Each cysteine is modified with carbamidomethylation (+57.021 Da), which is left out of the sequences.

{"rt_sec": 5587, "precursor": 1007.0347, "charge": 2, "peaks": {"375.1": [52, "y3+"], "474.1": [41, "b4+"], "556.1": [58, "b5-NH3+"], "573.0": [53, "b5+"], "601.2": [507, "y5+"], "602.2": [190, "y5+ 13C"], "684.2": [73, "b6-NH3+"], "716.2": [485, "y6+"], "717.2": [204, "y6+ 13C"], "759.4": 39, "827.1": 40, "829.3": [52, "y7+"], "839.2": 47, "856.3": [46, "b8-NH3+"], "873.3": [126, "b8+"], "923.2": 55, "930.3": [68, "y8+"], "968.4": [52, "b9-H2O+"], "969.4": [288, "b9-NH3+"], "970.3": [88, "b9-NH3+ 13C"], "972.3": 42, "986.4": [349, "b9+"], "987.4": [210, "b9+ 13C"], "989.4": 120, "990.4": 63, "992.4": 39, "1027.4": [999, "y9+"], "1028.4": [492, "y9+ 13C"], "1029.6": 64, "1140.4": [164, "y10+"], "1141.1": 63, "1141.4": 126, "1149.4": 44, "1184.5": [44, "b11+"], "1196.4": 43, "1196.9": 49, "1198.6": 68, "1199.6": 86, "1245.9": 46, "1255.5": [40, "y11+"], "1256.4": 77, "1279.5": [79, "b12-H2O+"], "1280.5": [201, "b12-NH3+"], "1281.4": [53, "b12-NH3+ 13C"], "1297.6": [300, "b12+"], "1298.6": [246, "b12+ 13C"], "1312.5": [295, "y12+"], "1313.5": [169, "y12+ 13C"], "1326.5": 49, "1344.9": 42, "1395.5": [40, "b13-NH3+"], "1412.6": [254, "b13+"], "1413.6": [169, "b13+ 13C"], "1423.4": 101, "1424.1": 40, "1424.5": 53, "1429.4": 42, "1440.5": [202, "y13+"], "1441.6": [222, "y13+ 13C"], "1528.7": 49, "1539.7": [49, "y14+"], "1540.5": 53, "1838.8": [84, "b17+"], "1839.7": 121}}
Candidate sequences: {"FIVNVQGDLPTIDPETVR": "99%"}
Modified residues: none | Formula: C90H145N23O29 | Precursor error: -1.5 ppm | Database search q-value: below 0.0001 | Observed mass: 2012.055 Da | Order not shown by the fragments: F1-N4, P14-E15, T16-V17

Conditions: The sample originates from Rhizobium cf. leguminosarum. The sample: material: whole cell lysate; treatment: sulfoquinovose. For digestion, trypsin was used. Acquisition: CID on LTQ Orbitrap Elite. Fragment tolerance: 0.5 m/z.